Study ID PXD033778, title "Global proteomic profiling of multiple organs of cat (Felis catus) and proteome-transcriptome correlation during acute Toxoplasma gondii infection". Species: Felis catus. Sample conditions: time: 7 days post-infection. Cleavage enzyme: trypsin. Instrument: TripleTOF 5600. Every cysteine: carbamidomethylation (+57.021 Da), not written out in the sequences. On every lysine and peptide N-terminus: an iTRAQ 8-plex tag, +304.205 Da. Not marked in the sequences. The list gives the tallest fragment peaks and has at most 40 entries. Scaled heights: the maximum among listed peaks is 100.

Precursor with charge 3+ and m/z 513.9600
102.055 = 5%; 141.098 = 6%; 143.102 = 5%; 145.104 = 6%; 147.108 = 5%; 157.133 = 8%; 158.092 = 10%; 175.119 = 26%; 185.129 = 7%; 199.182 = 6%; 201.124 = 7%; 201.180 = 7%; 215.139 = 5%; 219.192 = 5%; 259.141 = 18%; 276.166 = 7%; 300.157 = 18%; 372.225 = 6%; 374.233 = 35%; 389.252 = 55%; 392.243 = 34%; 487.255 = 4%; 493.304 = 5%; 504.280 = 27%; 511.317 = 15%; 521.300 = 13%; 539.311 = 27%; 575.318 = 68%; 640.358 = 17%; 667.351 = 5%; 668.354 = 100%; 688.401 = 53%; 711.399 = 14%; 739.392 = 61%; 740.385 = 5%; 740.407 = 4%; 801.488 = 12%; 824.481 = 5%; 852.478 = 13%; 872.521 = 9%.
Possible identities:
* SFEALLADLTR, 99%
Chemical formula: C62[13C]7H114N17[15N]O21; Monoisotopic mass: 1538.8611 Da; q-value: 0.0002; Observed mass: 1538.858 Da; Order not fixed by the main ion series: none
Explained peaks: 175.119: y1 +R, 276.166: y2 +T, 389.252: y3 +L, 504.280: y4 +D, 575.318: y5 +A, 688.401: y6 +L, 801.488: y7 +L, 872.521: y8 +A, 392.243: b1 +S, 539.311: b2 +F, 668.354: b3 +E, 739.392: b4 +A, 852.478: b5 +L, 158.092: y1-NH3, 259.141: y2-NH3, 372.225: y3-NH3, 487.255: y4-NH3, 521.300: b2-H2O, 511.317: a2, 640.358: a3, 711.399: a4, 824.481: a5, 157.133: internal AL-CO, 185.129: internal AL, 215.139: internal LT, 300.157: internal LAD, 102.055: immonium E